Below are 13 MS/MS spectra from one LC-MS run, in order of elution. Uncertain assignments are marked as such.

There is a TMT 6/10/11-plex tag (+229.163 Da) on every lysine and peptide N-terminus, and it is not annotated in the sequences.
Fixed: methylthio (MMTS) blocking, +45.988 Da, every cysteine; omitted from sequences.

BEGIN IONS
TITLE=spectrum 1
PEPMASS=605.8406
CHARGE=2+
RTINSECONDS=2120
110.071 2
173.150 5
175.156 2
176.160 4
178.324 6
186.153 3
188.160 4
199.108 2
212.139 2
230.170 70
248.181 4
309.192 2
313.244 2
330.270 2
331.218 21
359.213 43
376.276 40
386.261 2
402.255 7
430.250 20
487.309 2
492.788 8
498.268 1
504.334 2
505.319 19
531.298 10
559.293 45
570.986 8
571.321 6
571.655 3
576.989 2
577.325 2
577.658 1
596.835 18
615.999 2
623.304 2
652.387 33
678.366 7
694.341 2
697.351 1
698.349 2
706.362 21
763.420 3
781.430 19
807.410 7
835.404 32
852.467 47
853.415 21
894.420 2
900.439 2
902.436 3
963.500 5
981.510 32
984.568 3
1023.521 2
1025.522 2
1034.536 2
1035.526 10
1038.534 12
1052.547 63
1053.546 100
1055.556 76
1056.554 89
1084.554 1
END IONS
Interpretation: no peptide assigned
Observed mass: 1209.667 Da

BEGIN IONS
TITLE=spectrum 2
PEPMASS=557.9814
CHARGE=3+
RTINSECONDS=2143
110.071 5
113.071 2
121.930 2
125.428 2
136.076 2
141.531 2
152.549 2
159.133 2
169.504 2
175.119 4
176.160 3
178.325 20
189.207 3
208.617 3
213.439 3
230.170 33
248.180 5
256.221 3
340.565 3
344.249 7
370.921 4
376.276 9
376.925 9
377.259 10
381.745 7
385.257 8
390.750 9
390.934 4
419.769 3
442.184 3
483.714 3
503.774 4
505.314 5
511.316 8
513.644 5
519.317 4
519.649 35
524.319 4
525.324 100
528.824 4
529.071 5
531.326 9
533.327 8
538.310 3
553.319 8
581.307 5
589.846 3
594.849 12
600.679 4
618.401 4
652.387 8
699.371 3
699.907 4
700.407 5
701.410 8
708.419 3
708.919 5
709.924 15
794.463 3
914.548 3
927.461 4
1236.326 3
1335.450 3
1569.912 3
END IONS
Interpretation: unassigned
Observed mass: 1670.922 Da

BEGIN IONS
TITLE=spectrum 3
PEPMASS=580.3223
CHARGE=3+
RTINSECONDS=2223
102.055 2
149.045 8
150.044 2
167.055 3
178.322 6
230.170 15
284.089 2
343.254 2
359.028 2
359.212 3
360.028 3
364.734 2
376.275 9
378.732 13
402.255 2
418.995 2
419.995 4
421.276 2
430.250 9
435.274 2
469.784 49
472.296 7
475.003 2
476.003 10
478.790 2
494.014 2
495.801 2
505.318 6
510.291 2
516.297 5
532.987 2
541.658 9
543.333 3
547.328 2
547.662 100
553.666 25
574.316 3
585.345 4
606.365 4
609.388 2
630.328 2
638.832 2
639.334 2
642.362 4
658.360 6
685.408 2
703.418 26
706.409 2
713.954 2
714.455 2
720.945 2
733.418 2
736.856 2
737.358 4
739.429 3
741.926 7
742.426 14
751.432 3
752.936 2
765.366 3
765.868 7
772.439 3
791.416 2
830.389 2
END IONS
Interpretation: LEQRIS[Phospho]PTEK, 98%
Observed mass: 1737.945 Da | Order not fixed by the main ion series: Q3-R4
Fragment ions: 376.275 y1, 505.318 y2, 606.365 y3, 703.418 y4, 343.254 b1, 472.296 b2, 378.732 b4^2, 435.274 b5^2, 685.408 y4-H2O, 772.439 y5-H3PO4, 585.345 y8-H3PO4^2, 739.429 b4-NH3, 469.784 b6-H3PO4^2, 547.662 parent-H3PO4^3, 574.316 parent-H2O^3, 102.055 imm. E, 230.170 whole tag

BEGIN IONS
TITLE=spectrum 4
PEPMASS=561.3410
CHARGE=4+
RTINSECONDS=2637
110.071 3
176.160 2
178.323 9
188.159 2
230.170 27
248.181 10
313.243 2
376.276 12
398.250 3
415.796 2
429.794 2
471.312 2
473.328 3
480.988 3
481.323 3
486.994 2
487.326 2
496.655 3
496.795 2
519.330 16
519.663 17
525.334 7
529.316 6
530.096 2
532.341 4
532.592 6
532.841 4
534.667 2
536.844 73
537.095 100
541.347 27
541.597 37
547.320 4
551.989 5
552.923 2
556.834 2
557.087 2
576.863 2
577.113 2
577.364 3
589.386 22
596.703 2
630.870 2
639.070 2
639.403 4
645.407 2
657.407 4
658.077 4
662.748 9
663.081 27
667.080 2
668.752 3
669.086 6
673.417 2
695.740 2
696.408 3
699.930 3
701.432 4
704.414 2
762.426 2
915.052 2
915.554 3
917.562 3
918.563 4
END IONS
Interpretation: unknown
Observed mass: 2241.335 Da

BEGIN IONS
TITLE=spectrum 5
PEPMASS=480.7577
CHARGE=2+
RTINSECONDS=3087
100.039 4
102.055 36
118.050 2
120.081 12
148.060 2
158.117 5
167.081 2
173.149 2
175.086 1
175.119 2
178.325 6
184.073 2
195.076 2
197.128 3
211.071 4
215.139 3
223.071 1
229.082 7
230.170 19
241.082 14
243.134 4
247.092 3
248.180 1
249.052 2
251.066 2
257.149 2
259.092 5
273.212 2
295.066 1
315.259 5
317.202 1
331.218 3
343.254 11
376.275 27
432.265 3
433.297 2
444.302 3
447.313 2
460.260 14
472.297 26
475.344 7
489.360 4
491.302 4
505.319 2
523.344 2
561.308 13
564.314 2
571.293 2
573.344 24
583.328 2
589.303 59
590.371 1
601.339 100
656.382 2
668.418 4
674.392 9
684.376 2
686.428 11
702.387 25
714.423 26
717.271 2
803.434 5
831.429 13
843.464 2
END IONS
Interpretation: unidentified
Observed mass: 959.501 Da

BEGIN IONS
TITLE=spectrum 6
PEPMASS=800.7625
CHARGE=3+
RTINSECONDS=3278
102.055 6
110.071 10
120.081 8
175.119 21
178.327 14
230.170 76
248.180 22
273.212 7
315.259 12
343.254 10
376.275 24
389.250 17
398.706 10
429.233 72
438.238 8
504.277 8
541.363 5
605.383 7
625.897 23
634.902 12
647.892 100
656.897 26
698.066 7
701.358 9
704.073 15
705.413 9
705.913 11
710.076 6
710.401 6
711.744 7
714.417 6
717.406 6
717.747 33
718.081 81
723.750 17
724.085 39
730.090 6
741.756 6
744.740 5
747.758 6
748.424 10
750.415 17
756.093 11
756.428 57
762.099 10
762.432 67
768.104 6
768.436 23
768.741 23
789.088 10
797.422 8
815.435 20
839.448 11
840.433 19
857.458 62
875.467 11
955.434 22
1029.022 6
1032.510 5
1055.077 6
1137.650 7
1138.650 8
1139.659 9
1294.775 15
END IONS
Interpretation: IMS[Phospho]VIKEWGTGRDTLR, 40%; else IMSVIKEWGT[Phospho]GRDTLR, 10%
Observed mass: 2399.266 Da
Fragment ions under the best match: 175.119 y1, 389.250 y3, 504.277 y4, 717.406 y6, 875.467 y8, 438.238 y8^2, 343.254 b1, 857.458 y8-H2O, 429.233 y8-H2O^2, 315.259 a1, 768.104 parent-H3PO4^3, 102.055 imm. E, 230.170 whole tag

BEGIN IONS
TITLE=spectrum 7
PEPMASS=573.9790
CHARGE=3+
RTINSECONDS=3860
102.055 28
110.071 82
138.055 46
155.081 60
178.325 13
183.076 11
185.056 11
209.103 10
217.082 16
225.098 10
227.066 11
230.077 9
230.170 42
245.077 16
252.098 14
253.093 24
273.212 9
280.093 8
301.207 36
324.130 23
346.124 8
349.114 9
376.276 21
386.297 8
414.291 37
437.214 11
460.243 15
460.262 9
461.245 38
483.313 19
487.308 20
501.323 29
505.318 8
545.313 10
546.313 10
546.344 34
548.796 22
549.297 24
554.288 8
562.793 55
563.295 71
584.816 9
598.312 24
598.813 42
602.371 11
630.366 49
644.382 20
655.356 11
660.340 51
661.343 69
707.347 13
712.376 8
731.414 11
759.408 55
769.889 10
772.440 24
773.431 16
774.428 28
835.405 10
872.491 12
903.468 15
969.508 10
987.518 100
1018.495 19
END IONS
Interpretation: ETLAQLQQEFQR, 50%
Observed mass: 1718.915 Da
Fragment ions: 707.347 y5, 835.405 y6, 460.262 b2, 644.382 b4, 772.440 b5, 102.055 imm. E, 230.170 whole tag

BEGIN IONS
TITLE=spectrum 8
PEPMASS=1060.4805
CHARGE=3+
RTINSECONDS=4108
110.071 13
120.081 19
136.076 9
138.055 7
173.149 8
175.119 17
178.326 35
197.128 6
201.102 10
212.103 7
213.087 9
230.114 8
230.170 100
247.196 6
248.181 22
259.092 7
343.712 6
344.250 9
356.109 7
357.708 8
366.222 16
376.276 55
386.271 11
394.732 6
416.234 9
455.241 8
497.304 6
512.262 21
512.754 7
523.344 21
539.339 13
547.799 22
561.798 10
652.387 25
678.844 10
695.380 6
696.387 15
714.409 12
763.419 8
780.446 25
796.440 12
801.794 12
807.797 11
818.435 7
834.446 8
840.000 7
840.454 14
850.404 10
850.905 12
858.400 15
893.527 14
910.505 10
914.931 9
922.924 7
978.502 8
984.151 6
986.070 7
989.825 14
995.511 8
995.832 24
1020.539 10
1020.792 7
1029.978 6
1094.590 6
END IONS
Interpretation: unknown
Observed mass: 3178.420 Da

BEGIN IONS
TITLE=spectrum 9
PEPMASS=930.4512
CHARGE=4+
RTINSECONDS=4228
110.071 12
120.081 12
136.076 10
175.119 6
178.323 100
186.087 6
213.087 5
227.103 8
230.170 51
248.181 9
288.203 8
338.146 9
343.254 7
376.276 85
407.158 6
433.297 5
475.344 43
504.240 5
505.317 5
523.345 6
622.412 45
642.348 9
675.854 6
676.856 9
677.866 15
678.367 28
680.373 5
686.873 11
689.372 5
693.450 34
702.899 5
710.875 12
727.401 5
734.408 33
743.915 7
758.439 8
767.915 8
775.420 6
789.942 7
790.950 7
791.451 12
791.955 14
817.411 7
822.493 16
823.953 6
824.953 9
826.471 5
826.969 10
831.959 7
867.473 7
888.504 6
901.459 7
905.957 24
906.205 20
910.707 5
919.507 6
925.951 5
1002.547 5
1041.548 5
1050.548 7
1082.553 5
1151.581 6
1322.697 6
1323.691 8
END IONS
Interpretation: unknown
Observed mass: 3717.776 Da

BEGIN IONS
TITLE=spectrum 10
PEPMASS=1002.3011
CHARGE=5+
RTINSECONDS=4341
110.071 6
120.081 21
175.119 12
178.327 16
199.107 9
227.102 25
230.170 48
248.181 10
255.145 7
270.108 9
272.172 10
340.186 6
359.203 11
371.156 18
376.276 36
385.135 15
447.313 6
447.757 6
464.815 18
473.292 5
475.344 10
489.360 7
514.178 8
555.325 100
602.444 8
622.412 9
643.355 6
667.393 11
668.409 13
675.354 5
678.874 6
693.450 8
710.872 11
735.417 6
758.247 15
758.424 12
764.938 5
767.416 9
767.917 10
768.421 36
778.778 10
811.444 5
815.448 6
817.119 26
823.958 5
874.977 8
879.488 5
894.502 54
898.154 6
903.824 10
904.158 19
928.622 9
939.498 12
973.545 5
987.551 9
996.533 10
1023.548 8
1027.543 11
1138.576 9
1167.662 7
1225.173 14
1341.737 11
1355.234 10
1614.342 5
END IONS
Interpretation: no reliable match
Observed mass: 5006.469 Da

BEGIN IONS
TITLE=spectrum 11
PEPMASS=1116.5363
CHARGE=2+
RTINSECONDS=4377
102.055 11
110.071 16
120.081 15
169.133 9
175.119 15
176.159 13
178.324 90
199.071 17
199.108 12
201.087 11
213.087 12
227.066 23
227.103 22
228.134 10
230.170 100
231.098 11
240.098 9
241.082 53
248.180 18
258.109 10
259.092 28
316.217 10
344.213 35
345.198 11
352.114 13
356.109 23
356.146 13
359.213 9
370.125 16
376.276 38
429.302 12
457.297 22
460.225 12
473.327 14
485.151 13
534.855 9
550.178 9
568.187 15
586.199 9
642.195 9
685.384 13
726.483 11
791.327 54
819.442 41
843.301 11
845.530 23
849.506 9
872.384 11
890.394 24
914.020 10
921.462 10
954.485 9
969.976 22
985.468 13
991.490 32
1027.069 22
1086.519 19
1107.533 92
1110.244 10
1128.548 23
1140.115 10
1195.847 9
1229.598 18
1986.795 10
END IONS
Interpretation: none found
Observed mass: 2231.058 Da

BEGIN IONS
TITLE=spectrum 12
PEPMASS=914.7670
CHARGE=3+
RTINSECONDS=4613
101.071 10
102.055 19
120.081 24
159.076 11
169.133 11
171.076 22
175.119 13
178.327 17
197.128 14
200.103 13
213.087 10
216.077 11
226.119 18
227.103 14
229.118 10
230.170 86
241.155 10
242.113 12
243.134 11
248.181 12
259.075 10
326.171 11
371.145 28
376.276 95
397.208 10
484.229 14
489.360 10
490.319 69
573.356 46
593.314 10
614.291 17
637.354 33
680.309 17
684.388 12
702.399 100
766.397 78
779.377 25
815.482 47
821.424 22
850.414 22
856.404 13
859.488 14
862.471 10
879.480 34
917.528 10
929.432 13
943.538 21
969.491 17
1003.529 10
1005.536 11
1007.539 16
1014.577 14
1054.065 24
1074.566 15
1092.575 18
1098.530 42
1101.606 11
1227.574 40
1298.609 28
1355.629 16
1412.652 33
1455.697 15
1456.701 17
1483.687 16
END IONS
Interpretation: unassigned
Observed mass: 2741.279 Da

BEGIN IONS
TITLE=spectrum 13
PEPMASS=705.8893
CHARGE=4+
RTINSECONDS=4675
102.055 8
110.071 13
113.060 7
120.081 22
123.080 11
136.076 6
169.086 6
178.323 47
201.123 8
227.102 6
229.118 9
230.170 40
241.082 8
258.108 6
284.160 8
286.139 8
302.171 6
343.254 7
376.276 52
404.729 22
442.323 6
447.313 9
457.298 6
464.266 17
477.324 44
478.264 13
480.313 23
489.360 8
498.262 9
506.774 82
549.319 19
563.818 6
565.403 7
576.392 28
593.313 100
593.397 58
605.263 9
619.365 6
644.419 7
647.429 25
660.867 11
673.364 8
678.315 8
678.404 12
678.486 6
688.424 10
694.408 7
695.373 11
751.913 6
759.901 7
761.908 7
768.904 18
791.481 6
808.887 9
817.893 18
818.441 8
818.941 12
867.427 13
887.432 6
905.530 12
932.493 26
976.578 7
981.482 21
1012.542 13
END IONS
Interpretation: QVPVHSVFS[Phospho]QSEVIDVIAVTK, 65%; else QVPVHS[Phospho]VFSQSEVIDVIAVTK, 25%; else QVPVHSVFSQS[Phospho]EVIDVIAVTK, 10%
Observed mass: 2819.528 Da
Fragment ions under the best match: 376.276 y1, 477.324 y2, 576.392 y3, 647.429 y4, 457.298 b2, 976.578 b7, 817.893 b12^2, 867.427 b13^2, 981.482 b15^2, 660.867 b10-H3PO4^2, 768.904 b12-H3PO4^2, 808.887 b12-H2O^2, 818.441 b13-H3PO4^2, 932.493 b15-H3PO4^2, 102.055 imm. E, 110.071 imm. H, 120.081 imm. F, 230.170 whole tag, 818.941 b13-H3PO4^2+i

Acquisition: Origin (species): Mus musculus. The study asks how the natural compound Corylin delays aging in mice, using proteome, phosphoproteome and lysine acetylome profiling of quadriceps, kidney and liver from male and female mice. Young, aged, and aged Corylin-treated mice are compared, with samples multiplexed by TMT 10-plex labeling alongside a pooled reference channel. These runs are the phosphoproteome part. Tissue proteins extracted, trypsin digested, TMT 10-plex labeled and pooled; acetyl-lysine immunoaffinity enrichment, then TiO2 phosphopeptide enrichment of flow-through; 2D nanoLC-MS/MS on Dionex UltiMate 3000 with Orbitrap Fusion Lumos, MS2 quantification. Sample details: strain: C57BL/6J; material: quadriceps muscle; extract: TiO2 phosphopeptide enrichment (acetyl-lysine flow-through); sex: male; mixed groups: young, aged, aged + Corylin, pooled reference. The proteins had been digested by trypsin. Measurements were performed with Orbitrap Fusion Lumos as the instrument.